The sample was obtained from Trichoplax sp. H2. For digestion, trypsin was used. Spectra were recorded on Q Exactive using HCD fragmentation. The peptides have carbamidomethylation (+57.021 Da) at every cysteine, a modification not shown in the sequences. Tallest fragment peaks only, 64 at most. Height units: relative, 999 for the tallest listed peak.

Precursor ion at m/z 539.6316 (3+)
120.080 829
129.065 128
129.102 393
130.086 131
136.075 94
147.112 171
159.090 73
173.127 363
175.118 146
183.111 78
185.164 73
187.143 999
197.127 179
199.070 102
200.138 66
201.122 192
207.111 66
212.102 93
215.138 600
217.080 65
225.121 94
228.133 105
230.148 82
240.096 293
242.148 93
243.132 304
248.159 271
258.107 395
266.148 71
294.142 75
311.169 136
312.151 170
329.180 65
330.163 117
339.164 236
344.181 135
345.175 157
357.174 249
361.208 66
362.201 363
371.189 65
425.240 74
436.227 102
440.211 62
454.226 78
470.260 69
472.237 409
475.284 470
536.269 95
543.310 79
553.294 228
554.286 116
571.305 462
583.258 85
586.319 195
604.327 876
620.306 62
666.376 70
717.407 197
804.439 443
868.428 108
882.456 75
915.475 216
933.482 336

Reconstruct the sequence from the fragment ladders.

The 3+ precursor ion, m/z 539.6316, has neutral mass 1615.873 Da.

y series, C-terminal end first, starting from the mass of water plus a proton (19.018):
y1 147.112: +128.094 = K
y2 248.159: +101.047 = T
y3 362.201: +114.042 = N
y4 475.284: +113.083 = L/I
y5 604.327: +129.043 = E
y6 717.407: +113.080 = L/I
y7 804.439: +87.032 = S
y8 933.482: +129.043 = E
MH+ minus the last y ion: 683.40 = residues not identified by this step

b series, reading in from the N-terminus, initial value a proton (1.007):
b2 215.138: +214.131 = a gap consistent with L/I + T
b3 344.181: +129.043 = E
b4 472.237: +128.056 = Q
b5 571.305: +99.068 = V

The complement of y 933.482 lies 113.10 from b 571.305: L/I

Reading, N- to C-terminus: [gap 214.131]EQVLESLELNTK (unresolved stretches are given as masses). Read L as L or I.

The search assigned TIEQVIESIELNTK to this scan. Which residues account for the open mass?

Gap 214.131 -> TI (214.132)
Calculated mass 1615.867 Da; observed 1615.873 Da.

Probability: 99%
Ion assignments: 187.143 a2 | 604.327 y5 | 215.138 b2 | 475.284 y4 | 571.305 b5 | 804.439 y7 | 472.237 b4 | 258.107 internal EQ | 129.102 y1-H2O | 173.127 internal SI-CO | 362.201 y3 | 933.482 y8 | 243.132 internal IE | 240.096 internal EQ-H2O | 248.159 y2 | 357.174 internal EQV | 339.164 internal EQV-H2O | 553.294 b5-H2O | 915.475 y8-H2O | 717.407 y6 | 586.319 y5-H2O | 201.122 internal SI | 197.127 b2-H2O | 147.112 y1 | 312.151 internal IES-H2O | 345.175 y3-NH3 | 311.169 internal LNT-H2O | 344.181 b3 | 130.086 y1-NH3 | 330.163 internal IES | 228.133 internal QV | 199.070 internal ES-H2O | 225.121 internal IE-H2O | 230.148 y2-H2O | 543.310 a5 | 183.111 internal SI-H2O | 454.226 b4-H2O | 882.456 b8-H2O | 666.376 b6-H2O | 470.260 internal IEQV | 200.138 internal QV-CO | 329.180 internal LNT | 371.189 internal IEQ | 217.080 internal ES